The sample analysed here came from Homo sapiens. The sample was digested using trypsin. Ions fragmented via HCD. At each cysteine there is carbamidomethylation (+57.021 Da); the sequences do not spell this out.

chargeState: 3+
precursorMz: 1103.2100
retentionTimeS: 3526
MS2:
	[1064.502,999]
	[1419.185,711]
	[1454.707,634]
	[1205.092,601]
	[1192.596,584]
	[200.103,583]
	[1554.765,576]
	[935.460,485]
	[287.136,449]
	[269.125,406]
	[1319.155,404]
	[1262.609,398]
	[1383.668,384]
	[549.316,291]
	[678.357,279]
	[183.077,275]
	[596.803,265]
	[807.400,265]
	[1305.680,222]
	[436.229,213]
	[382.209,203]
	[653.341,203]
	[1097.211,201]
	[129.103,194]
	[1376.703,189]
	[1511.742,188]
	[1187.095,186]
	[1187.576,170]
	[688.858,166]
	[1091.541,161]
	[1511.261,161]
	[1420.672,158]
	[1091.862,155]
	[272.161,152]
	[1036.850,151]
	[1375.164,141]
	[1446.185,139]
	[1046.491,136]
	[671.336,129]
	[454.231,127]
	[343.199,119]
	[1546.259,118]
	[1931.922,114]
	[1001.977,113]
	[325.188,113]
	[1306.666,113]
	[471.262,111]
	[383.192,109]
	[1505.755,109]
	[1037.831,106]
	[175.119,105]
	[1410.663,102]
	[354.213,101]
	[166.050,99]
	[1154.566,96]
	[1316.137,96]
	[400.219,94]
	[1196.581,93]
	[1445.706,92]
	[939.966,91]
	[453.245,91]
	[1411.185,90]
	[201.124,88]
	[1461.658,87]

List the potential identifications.
AQSLAAEIDTASRDELMEALKEQEEINFR
How sure: 99%

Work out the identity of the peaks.
mz,ion
175.119,y1
436.229,y3
549.316,y4
678.357,y5
807.400,y6
935.460,y7
1064.502,y8
1192.596,y9
596.803,y9++
1305.680,y10
653.341,y10++
688.858,y11++
1505.755,y12
939.966,y15++
1154.566,y19++
1205.092,y20++
1262.609,y21++
1319.155,y22++
1383.668,y23++
1419.185,y24++
1454.707,y25++
1554.765,y27++
1036.850,y27+++
200.103,b2
287.136,b3
400.219,b4
671.336,b7
1001.977,b19++
1187.095,b22++
1046.491,y8-H2O
1196.581,y20-NH3++
1375.164,y23-NH3++
1410.663,y24-NH3++
1445.706,y25-H2O++
1446.185,y25-NH3++
1546.259,y27-NH3++
183.077,b2-NH3
269.125,b3-H2O
382.209,b4-H2O
383.192,b4-NH3
453.245,b5-H2O
454.231,b5-NH3
1097.211,parent-H2O+++
201.124,int SL
272.161,int SLA
343.199,int SLAA